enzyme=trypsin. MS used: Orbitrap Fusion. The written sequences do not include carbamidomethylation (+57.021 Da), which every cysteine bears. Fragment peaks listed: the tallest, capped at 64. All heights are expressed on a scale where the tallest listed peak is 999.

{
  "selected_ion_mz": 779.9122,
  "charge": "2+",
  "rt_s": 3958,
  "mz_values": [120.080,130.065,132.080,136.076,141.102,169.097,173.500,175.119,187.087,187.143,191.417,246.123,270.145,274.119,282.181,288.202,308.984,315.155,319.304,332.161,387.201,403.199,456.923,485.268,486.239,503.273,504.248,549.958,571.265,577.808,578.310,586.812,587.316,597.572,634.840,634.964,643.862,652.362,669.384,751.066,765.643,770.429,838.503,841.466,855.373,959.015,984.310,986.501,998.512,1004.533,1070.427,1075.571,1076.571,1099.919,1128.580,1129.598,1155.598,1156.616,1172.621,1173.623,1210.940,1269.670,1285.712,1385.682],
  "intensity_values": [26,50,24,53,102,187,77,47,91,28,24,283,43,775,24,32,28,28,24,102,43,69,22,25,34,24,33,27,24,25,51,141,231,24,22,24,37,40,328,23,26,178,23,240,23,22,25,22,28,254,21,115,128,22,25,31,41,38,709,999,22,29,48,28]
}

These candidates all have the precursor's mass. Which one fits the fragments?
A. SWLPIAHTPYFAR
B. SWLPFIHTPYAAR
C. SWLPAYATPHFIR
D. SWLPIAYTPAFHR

Answer C: SWLPAYATPHFIR. Count the b and y ions that match: 7 for A, 7 for B, 12 for C and 7 for D.

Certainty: 99%
Ion assignments: [(175.119, "y1"), (288.202, "y2"), (669.384, "y5"), (770.429, "y6"), (841.466, "y7"), (1004.533, "y8"), (1075.571, "y9"), (1172.621, "y10"), (586.812, "y10^2"), (1285.712, "y11"), (274.119, "b2"), (387.201, "b3"), (652.362, "y5-NH3"), (1155.598, "y10-NH3"), (577.808, "y10-H2O^2"), (634.840, "y11-NH3^2"), (246.123, "a2"), (141.102, "int PA-CO"), (169.097, "int PA"), (270.145, "int ATP"), (282.181, "int LPA"), (332.161, "int PAY"), (403.199, "int PAYA"), (504.248, "int PAYAT"), (120.080, "immonium F"), (136.076, "immonium Y"), (1076.571, "y9+i"), (1173.623, "y10+i")]